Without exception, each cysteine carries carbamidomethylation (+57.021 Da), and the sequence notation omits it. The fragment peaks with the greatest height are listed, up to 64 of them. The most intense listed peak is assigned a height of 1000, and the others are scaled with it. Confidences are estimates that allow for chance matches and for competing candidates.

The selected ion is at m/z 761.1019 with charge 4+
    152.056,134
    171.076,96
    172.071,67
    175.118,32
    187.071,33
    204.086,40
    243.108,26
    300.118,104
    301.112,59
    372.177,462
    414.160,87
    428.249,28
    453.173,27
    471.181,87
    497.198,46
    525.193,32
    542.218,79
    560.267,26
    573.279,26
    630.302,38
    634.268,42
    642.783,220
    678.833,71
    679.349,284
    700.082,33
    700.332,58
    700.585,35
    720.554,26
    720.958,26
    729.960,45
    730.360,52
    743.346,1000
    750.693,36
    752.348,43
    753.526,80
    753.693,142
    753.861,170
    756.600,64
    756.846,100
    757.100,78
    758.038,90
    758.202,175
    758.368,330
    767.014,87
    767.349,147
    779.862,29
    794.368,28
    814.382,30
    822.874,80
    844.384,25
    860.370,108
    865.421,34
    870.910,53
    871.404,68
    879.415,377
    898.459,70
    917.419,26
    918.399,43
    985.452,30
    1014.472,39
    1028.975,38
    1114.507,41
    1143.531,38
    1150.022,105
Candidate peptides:
1. EDPQARPLEGSSSEDSPPEGQAPPSHSPR: 0.60
2. something unlisted: 0.40
Precursor neutral mass: 3040.378 Da
Annotated peaks:
y(1)	175.12
y(12)²⁺	630.30
y(13)²⁺	678.83
y(27)⁴⁺	700.08
y(27)⁴⁺ 13C	700.33
y(27)⁴⁺ 13C2	700.59
parent-H2O⁴⁺	756.60
parent-NH3⁴⁺	756.85
parent-NH3⁴⁺ 13C	757.10
y(15)²⁺	779.86
b(7)	794.37
y(16)²⁺	844.38

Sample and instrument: Enzymatic digestion was performed using trypsin. Ions fragmented via HCD.